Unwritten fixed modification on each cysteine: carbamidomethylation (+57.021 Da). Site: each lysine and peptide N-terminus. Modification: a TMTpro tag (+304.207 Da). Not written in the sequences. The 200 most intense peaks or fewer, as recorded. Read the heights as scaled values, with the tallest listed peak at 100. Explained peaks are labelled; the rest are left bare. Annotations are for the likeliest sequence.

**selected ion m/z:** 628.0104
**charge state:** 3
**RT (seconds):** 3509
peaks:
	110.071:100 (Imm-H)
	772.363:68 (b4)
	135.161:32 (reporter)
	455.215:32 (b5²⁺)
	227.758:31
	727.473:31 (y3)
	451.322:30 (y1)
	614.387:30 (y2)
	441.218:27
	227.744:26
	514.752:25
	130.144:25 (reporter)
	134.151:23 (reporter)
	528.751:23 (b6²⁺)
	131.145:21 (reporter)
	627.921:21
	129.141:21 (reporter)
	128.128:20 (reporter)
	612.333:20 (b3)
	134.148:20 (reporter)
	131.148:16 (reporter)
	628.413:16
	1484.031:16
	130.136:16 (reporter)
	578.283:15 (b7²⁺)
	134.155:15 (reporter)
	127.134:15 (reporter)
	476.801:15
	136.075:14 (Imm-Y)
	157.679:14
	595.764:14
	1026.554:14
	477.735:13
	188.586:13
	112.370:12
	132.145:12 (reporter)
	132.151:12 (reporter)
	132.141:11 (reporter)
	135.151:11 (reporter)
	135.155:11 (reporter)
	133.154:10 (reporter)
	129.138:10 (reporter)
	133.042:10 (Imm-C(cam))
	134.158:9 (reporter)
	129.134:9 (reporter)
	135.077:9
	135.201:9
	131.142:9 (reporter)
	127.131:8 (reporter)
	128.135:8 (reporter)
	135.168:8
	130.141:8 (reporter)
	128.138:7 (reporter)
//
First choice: GSYCHFVLYK, 0.99
Modifications: only the fixed ones; Error: -0.6 ppm; Matched intensity: 72%; Backbone bonds with an ion: 7 of 9; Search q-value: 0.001; Order not shown by the fragments: G1-Y3

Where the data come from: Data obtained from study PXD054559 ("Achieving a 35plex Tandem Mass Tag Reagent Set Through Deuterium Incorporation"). The biological material was derived from Homo sapiens. Recorded for this sample: material: cells. Peptides were generated by digestion with trypsin. Tandem mass spectra were obtained by HCD.